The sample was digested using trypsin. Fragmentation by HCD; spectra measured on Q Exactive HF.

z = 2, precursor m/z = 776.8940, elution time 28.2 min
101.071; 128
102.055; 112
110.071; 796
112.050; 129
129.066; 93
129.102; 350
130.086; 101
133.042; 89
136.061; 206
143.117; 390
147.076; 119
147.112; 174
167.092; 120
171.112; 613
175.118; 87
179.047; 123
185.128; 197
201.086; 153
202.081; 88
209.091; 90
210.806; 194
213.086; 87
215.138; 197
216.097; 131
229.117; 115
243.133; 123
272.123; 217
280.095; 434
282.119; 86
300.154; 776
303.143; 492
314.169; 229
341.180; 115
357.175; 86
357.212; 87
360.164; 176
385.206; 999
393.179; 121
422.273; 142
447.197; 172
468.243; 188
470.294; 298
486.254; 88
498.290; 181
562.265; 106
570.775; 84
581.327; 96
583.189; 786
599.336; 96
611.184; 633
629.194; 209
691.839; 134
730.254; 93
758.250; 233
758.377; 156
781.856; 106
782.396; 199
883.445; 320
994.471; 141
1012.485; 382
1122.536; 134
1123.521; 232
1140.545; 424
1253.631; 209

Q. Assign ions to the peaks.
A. 101.071 -> Imm-Q, 102.055 -> Imm-E, 129.102 -> y1-H2O, 130.086 -> y1-NH3, 143.117 -> a2, 147.112 -> y1, 171.112 -> b2, 300.154 -> b3, 422.273 -> y3, 562.265 -> y10-NH3++, 570.775 -> y10++, 691.839 -> y12++, 782.396 -> y7, 883.445 -> y8, 994.471 -> y9-H2O, 1012.485 -> y9, 1122.536 -> y10-H2O, 1123.521 -> y10-NH3, 1140.545 -> y10, 1253.631 -> y11

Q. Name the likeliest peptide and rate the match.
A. GLEIQETSGTDFKK [99%]

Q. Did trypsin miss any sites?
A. 1; cleavage was missed after K13.

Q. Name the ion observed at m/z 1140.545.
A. m/z 1140.545 is labelled y10, which refers to the last 10 residues (QETSGTDFKK), charge 1+.

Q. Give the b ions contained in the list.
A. b2 and b3.